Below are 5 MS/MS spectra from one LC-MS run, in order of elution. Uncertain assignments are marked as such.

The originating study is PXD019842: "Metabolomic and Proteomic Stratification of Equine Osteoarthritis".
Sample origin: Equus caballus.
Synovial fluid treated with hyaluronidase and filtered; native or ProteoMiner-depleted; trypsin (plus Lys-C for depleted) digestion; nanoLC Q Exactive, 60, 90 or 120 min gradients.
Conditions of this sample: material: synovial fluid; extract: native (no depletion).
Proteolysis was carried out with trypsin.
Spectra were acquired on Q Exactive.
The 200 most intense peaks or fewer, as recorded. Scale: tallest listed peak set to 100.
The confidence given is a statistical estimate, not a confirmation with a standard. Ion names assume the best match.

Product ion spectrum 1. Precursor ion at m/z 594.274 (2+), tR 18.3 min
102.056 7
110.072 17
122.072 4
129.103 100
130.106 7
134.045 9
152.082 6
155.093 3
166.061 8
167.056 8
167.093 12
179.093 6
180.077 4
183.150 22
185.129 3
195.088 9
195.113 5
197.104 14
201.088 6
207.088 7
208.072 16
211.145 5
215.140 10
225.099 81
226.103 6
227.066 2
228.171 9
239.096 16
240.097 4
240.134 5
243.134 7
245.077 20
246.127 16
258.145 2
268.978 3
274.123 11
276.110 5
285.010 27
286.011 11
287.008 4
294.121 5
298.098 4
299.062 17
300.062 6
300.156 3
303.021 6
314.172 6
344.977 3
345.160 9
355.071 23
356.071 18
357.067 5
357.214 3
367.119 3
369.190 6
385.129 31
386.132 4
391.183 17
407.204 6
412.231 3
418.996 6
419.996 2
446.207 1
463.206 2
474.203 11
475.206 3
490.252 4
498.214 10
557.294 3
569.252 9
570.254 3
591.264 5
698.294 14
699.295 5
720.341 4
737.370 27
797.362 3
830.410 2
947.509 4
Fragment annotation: 225.099: b2, 385.129: b3, 245.077: y2-H2O, 391.183: y3, 110.072: immonium H, 698.294: b6, 197.104: a2, 474.203: internal C[+57.0215]IAE, 498.214: b4, 345.160: internal C[+57.0215]IA, 569.252: b5, 134.045: y1, 207.088: b2-H2O, 102.056: immonium E, 226.103: b2 13C, 314.172: internal IAE, 699.295: b6 13C, 490.252: y4, 386.132: b3 13C, 357.214: internal EVK, 367.119: b3-H2O, 797.362: b7, 300.156: internal AEV, 475.206: internal C[+57.0215]IAE 13C, 570.254: b5 13C
Suggested sequence: SHC[+57.0215]IAEVKED, probability 0.99

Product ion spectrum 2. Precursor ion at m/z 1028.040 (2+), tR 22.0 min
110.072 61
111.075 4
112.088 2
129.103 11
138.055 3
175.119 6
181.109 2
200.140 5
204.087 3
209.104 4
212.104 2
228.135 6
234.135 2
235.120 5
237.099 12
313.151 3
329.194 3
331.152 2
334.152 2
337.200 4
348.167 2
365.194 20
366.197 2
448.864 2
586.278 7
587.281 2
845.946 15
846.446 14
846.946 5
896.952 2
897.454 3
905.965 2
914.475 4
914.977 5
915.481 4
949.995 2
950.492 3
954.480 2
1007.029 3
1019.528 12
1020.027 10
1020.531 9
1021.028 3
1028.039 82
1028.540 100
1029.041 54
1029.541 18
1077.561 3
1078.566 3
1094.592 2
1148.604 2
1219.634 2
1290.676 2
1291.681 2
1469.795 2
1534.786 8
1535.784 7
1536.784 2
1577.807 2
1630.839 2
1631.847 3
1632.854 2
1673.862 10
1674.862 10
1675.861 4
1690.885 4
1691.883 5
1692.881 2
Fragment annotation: 1028.540: parent²⁺ 13C, 1028.039: parent²⁺, 110.072: immonium H, 1029.041: parent²⁺ 13C2, 365.194: b3, 1029.541: parent²⁺ 13C3, 845.946: y17²⁺, 846.446: y17²⁺ 13C, 1019.528: parent-NH3²⁺, 129.103: a1, 1673.862: y17-NH3, 1020.027: parent-NH3²⁺ 13C, 1674.862: y17-NH3 13C, 1020.531: parent-NH3²⁺ 13C2, 586.278: y5, 175.119: y1, 228.135: b2, 200.140: a2, 1691.883: y17 13C, 846.946: y17²⁺ 13C2, 914.977: y18²⁺ 13C, 235.120: internal HP, 337.200: a3, 1675.861: y17-NH3 13C2, 1690.885: y17, 914.475: y18²⁺, 111.075: immonium H 13C, 209.104: internal AH, 915.481: y18²⁺ 13C2, 950.492: y19²⁺ 13C, 1021.028: parent-NH3²⁺ 13C3, 329.194: y3, 1078.566: y10-NH3 13C, 1077.561: y10-NH3, 313.151: internal PNT, 949.995: y19²⁺, 181.109: internal AH-CO, 366.197: b3 13C, 1219.634: y12-NH3, 1692.881: y17 13C2, 1290.676: y13-NH3, 1469.795: b15, 587.281: y5 13C, 112.088: immonium R-NH3, 212.104: internal PN, 905.965: y18-NH3²⁺, 1291.681: y13-NH3 13C, 1094.592: y10, 1148.604: y11-NH3
Suggested sequence: [+57.0215]-VAHPNTAAAAGPVVRPC[+57.0215]PGR, probability 0.40

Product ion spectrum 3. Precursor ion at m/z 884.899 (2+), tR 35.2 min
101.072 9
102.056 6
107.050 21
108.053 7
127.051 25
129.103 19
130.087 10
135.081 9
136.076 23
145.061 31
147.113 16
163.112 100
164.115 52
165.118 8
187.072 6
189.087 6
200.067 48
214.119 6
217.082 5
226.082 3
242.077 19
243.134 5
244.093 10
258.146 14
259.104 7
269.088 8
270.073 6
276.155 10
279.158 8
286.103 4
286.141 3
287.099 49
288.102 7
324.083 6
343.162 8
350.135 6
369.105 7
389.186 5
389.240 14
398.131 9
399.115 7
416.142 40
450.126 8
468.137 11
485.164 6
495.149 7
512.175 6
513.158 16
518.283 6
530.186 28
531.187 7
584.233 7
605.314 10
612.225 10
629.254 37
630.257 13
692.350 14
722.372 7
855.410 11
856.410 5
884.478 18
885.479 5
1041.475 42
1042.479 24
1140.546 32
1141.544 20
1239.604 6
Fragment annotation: 287.099: b2, 1041.475: y9, 416.142: b3, 629.254: b5, 1140.546: y10, 145.061: a1, 530.186: b4, 1042.479: y9 13C, 136.076: immonium Y, 1141.544: y10 13C, 129.103: y1-H2O, 147.113: y1, 513.158: b4-NH3, 258.146: y2-H2O, 692.350: y6, 389.240: y3, 630.257: b5 13C, 855.410: y7, 276.155: y2, 130.087: y1-NH3, 244.093: internal NE, 605.314: y5, 612.225: b5-NH3, 398.131: b3-H2O, 343.162: internal ENV, 269.088: b2-H2O, 259.104: a2, 531.187: b4 13C, 399.115: b3-NH3, 288.102: b2 13C, 189.087: internal SE-CO, 214.119: internal NV, 518.283: y4, 102.056: immonium E, 512.175: b4-H2O, 350.135: internal GEY, 1239.604: y11, 187.072: internal GE, 270.073: b2-NH3, 217.082: internal SE, 856.410: y7 13C, 243.134: internal EL, 226.082: internal NE-H2O, 286.141: internal VGE
Suggested sequence: D[+57.0215]NENVVGEYSSELEK, probability 0.45 or [+57.0215]-DNENVVGEYSSELEK, probability 0.15
Positional isomers that this scan does not fully resolve.

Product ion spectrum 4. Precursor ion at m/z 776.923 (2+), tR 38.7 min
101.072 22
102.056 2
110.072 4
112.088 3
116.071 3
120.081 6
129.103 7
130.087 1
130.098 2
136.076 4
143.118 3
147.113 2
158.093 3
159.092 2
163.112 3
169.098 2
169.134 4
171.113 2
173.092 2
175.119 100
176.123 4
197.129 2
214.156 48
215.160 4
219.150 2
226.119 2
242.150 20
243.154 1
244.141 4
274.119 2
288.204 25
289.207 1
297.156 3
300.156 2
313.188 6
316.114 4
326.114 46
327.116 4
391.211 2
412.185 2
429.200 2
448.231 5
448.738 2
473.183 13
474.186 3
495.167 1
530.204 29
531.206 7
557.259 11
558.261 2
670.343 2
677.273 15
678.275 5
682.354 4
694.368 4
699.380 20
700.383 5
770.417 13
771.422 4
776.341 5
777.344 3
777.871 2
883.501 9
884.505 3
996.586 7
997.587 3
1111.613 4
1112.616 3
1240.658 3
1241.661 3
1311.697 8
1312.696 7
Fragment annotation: 175.119: y1, 214.156: a2, 288.204: y2, 101.072: a1, 242.150: b2, 699.380: y6, 770.417: y7, 557.259: b5, 883.501: y8, 1311.697: y12, 996.586: y9, 1312.696: y12 13C, 313.188: b3, 700.383: y6 13C, 771.422: y7 13C, 176.123: y1 13C, 1111.613: y10, 316.114: internal AED, 682.354: y6-NH3, 215.160: a2 13C, 112.088: immonium R-NH3, 158.093: y1-NH3, 1240.658: y11, 884.505: y8 13C, 1241.661: y11 13C, 297.156: internal APQ, 1112.616: y10 13C, 997.587: y9 13C, 670.343: b6, 412.185: internal PQAD, 226.119: internal PQ, 429.200: internal LAED, 169.098: internal AP, 558.261: b5 13C, 300.156: internal ADL, 102.056: immonium E, 243.154: b2 13C, 289.207: y2 13C
Suggested sequence: [+57.0215]-ALAEDLLAPQADLR, probability 0.70

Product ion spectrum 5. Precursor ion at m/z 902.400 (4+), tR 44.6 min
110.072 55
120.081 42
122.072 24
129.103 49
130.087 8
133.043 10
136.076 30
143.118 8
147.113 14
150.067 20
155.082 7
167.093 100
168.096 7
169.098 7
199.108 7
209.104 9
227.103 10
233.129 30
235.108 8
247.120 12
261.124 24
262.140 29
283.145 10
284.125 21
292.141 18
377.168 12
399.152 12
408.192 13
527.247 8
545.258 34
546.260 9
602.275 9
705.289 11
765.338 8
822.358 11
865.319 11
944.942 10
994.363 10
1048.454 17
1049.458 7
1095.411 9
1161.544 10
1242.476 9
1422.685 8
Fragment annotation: 167.093: a1, 110.072: immonium H, 129.103: y1-H2O, 120.081: immonium F, 545.258: y5, 233.129: internal PY-CO, 136.076: immonium Y, 262.140: y2, 261.124: internal PY, 284.125: internal GPE, 292.141: b2, 1048.454: b8, 147.113: y1, 408.192: internal PYF, 399.152: internal PADD, 377.168: y3, 865.319: y7, 705.289: y6, 822.358: b6, 133.043: immonium C(cam), 994.363: y8, 227.103: internal PE, 1161.544: b9, 546.260: y5 13C, 1095.411: y9, 209.104: internal HA, 1242.476: y10, 602.275: b4, 765.338: b5, 130.087: y1-NH3, 527.247: y5-H2O, 1049.458: b8 13C, 169.098: internal PA, 199.108: internal PE-CO, 155.082: internal GP, 168.096: a1 13C
Suggested sequence: H[+57.0215]PYFYGPELLFHAEEYKADFTEC[+57.0215]C[+57.0215]PADDK, probability 0.50 or [+57.0215]-HPYFYGPELLFHAEEYKADFTEC[+57.0215]C[+57.0215]PADDK, probability 0.20
Positional isomers that this scan does not fully resolve.